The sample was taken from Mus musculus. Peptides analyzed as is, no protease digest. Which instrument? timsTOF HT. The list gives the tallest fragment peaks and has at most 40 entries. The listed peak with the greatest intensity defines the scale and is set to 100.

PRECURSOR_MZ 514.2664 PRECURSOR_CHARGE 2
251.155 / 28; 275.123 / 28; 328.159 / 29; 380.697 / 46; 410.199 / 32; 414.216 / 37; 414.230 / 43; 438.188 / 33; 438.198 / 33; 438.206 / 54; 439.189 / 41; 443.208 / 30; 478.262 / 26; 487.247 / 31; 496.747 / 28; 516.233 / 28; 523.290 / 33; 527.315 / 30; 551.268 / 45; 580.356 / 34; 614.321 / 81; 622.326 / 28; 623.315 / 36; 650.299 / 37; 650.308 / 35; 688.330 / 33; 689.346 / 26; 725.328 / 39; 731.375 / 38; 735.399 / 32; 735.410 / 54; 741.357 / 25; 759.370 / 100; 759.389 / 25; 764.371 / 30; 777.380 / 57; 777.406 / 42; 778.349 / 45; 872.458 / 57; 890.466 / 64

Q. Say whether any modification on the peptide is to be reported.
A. No modification to report.

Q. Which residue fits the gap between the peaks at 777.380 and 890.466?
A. The peaks are 113.086 apart, matching leucine or isoleucine (L/I) with residue mass 113.084.

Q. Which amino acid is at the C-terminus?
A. It is histidine (H).

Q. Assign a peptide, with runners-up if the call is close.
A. HIYHHALH
Confidence: 99%

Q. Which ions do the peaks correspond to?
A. 251.155 (b2) | 414.216 (b3) | 438.188 (YHH internal) | 551.268 (b4) | 614.321 (y5) | 688.330 (b5) | 731.375 (a6) | 741.357 (b6-18) | 759.370 (b6) | 777.380 (y6) | 872.458 (b7) | 890.466 (y7)

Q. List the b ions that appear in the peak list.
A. b2, b3, b4, b5, b6 and b7.

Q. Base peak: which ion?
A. m/z 759.370 is labelled b6, which refers to the first 6 residues (HIYHHA), charge 1+.